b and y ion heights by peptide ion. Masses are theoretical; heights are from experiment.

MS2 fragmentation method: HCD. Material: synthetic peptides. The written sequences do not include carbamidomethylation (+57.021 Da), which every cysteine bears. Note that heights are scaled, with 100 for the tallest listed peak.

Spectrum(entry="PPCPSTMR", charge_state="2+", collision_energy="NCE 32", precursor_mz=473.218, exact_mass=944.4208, peaks=[(175.119,13,"y1"),(195.113,5,"b2"),(296.150,5,"y5++"),(306.159,2,"y2"),(355.143,9,"b3"),(376.165,13,"y6++"),(407.207,2,"y3"),(424.691,52,"y7++"),(494.239,6,"y4"),(591.292,100,"y5"),(640.276,3,"b6"),(751.323,31,"y6"),(771.316,2,"b7"),(848.375,55,"y7")])

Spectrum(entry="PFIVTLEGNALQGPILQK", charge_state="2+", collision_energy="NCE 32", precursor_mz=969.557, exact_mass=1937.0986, peaks=[(147.113,3,"y1"),(245.128,100,"b2"),(275.171,8,"y2"),(358.213,69,"b3"),(388.255,12,"y3"),(457.281,17,"b4"),(558.329,10,"b5"),(598.392,18,"y5"),(655.414,42,"y6"),(671.413,4,"b6"),(783.472,9,"y7"),(800.455,3,"b7"),(896.556,11,"y8"),(967.594,7,"y9"),(1042.557,5,"b10"),(1081.636,4,"y10"),(1138.658,29,"y11"),(1267.700,24,"y12"),(1380.785,16,"y13"),(1481.832,27,"y14"),(1580.901,12,"y15")])

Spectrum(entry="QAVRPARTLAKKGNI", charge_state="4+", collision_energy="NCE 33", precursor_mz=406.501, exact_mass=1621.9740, peaks=[(132.102,39,"y1"),(246.145,5,"y2"),(334.214,3,"y9+++"),(355.549,3,"b10+++"),(390.235,6,"b7++"),(390.244,6,"y11+++"),(398.247,16,"b11+++"),(431.261,18,"y4"),(442.277,31,"y12+++"),(459.953,30,"b13+++"),(475.300,37,"y13+++"),(497.967,58,"b14+++"),(498.979,100,"y14+++"),(532.820,45,"b10++"),(536.335,79,"y10++"),(559.356,7,"y5"),(584.862,43,"y11++"),(596.867,31,"b11++"),(630.393,9,"y6"),(689.425,6,"b13++")])

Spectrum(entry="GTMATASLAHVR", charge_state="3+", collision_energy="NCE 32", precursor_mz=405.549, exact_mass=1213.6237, peaks=[(159.076,24,"b2"),(175.119,32,"y1"),(206.127,12,"y3++"),(241.645,10,"y4++"),(274.187,19,"y2"),(290.117,3,"b3"),(298.187,12,"y5++"),(341.703,27,"y6++"),(377.222,19,"y7++"),(411.246,45,"y3"),(427.746,10,"y8++"),(463.264,6,"y9++"),(482.283,91,"y4"),(595.367,40,"y5"),(682.399,100,"y6"),(753.437,60,"y7"),(854.484,30,"y8"),(925.521,12,"y9")])

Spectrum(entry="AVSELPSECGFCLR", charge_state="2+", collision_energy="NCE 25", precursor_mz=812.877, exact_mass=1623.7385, peaks=[(171.113,6,"b2"),(175.119,1,"y1"),(258.145,3,"b3"),(288.203,1,"y2"),(387.187,21,"b4"),(448.234,3,"y3"),(471.202,1,"y7++"),(500.271,16,"b5"),(514.718,1,"y8++"),(563.244,29,"y9++"),(595.302,1,"y4"),(597.324,1,"b6"),(619.786,11,"y10++"),(652.324,3,"y5"),(684.308,1,"y11++"),(684.356,1,"b7"),(727.824,3,"y12++"),(777.358,1,"y13++"),(812.354,6,"y6"),(941.397,2,"y7"),(973.430,1,"b9"),(1028.429,4,"y8"),(1030.451,1,"b10"),(1125.482,100,"y9"),(1177.519,1,"b11"),(1238.566,6,"y10"),(1337.550,1,"b12"),(1367.608,1,"y11"),(1450.634,1,"b13"),(1454.640,4,"y12")])

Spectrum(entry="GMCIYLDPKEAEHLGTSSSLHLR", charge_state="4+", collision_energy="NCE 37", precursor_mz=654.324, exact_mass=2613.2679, peaks=[(175.119,25,"y1"),(189.069,10,"b2"),(213.135,4,"y3++"),(313.193,5,"y5++"),(349.100,22,"b3"),(425.262,11,"y3"),(587.980,17,"y16+++"),(604.331,12,"y11++"),(625.378,8,"y5"),(704.371,9,"y13++"),(712.410,17,"y6"),(718.371,6,"y19+++"),(768.892,15,"y14++"),(799.442,29,"y7"),(832.939,11,"y15++"),(881.466,81,"y16++"),(900.490,18,"y8"),(938.979,8,"y17++"),(950.411,6,"b8"),(957.511,100,"y9"),(1070.595,38,"y10"),(1077.053,4,"y19++"),(1207.654,20,"y11"),(1336.697,4,"y12"),(1407.734,8,"y13")])

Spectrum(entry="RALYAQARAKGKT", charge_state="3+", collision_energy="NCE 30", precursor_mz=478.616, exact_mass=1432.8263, peaks=[(120.066,40,"y1"),(248.160,11,"y2"),(288.169,3,"b5++"),(305.182,8,"y3"),(341.230,14,"b3"),(352.198,2,"b6++"),(430.259,4,"y8++"),(465.767,19,"b8++"),(501.286,5,"b9++"),(504.293,29,"b4"),(565.333,93,"b10++"),(575.330,20,"b5"),(593.844,79,"b11++"),(603.851,7,"y11++"),(639.370,5,"y12++"),(657.891,100,"b12++"),(703.389,5,"b6"),(731.452,5,"y7"),(859.511,3,"y8")])

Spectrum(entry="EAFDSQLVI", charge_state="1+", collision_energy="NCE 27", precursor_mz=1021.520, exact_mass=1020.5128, peaks=[(201.087,10,"b2"),(348.155,12,"b3"),(463.182,25,"b4"),(550.214,11,"b5"),(678.273,49,"b6"),(791.357,100,"b7"),(890.425,32,"b8")])

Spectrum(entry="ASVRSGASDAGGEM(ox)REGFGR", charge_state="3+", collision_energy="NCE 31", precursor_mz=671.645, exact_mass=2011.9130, peaks=[(159.076,7,"b2"),(175.119,9,"y1"),(232.140,4,"y2"),(414.246,8,"b4"),(416.201,8,"b9++"),(434.708,22,"y7++"),(436.230,13,"y4"),(501.278,3,"b5"),(565.273,9,"y5"),(591.770,89,"y11++"),(724.831,11,"b15++"),(756.828,10,"y15++"),(789.352,5,"b16++"),(800.344,12,"y16++"),(817.863,4,"b17++"),(831.396,100,"b9"),(891.397,5,"b18++"),(902.433,6,"b10"),(959.454,4,"b11"),(971.445,4,"y19++"),(1016.476,5,"b12"),(1145.518,16,"b13")])